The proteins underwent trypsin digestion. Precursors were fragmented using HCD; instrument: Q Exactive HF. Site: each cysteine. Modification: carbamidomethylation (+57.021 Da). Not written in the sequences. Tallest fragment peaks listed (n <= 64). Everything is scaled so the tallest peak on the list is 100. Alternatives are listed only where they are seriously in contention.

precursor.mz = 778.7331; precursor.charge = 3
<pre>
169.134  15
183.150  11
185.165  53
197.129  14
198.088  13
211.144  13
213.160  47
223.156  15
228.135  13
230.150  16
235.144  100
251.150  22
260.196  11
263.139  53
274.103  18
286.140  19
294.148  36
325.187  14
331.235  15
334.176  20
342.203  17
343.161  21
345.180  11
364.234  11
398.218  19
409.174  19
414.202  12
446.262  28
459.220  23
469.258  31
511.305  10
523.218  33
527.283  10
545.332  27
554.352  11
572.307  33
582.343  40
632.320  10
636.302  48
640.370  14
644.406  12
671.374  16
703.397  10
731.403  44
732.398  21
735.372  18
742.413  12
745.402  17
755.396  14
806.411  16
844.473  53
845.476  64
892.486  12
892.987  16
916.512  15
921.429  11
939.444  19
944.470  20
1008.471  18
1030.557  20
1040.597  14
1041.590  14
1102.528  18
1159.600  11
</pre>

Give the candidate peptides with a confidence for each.
VYAFLHIPVQSASDAVLNDM[Oxidation]K
Estimated confidence: 99%

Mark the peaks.
y2-CH4SO = 230.15; a2 = 235.14; b2 = 263.14; internal-ASD = 274.10; internal-DAV = 286.14; y2 = 294.15; internal-PVQ = 325.19; b3 = 334.18; internal-LND = 343.16; y3-CH4SO = 345.18; internal-LHI = 364.23; internal-FLH = 398.22; y3 = 409.17; y4-CH4SO = 459.22; internal-AFLH = 469.26; internal-FLHI = 511.31; y4 = 523.22; y5-CH4SO = 572.31; y5 = 636.30; y6-CH4SO = 671.37; y6 = 735.37; y7-CH4SO = 742.41; y7 = 806.41; b7 = 844.47; y8 = 921.43; y9-CH4SO = 944.47; y9 = 1008.47; b9 = 1040.60
Likely also present: VLEAGGLDCDM[Oxidation]ENANSVVDALK (3+, m/z 779.37): b2 = 213.16; y2 = 260.20; y3 = 331.24; b3 = 342.20; y4 = 446.26; b6 = 527.28; y5 = 545.33; b7 = 640.37; b8 = 755.40; y8 = 845.48; y9 = 916.51; y10 = 1030.56; y11 = 1159.60